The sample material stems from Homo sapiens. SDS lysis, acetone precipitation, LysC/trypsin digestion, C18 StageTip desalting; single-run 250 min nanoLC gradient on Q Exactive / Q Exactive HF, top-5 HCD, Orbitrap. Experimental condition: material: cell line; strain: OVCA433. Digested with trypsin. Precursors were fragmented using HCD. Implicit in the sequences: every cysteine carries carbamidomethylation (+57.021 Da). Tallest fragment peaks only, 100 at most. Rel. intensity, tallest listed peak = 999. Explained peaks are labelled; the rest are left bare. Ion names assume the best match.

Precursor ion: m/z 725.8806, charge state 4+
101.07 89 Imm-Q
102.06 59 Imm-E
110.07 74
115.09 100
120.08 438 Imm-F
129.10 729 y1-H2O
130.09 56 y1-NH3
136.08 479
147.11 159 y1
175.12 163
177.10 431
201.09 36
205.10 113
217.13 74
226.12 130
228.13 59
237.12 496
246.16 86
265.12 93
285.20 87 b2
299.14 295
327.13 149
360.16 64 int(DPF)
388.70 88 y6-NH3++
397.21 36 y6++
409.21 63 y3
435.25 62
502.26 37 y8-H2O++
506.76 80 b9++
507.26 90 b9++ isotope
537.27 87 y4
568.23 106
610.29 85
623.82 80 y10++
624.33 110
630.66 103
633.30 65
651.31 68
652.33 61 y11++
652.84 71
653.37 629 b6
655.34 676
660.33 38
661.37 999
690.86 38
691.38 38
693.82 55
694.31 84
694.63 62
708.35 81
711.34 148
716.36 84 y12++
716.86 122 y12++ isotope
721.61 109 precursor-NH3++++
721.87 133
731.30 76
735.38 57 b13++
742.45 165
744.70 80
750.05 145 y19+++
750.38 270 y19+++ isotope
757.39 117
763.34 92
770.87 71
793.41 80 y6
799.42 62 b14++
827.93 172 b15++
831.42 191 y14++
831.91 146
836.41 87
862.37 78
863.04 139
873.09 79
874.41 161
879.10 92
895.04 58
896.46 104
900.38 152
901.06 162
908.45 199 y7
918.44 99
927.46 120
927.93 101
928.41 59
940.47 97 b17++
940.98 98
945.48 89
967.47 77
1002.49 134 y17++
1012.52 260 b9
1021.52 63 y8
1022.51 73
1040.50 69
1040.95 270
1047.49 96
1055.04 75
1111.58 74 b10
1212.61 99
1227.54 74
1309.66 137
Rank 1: KRPVGDPFDVKTEQGPQIDQKQFDK
Confidence: near certain, 99%
Modified residues: none | Chemical formula: C128H202N36O41 | Error: +3.6 ppm | Share of listed intensity explained: 35% | Cleavages seen: 15 of 24 | Source protein: Retinaldehyde dehydrogenase 3 (ALDH1A3, P47895) | Protein positions: 340-364 | Precursor neutral mass: 2899.493 Da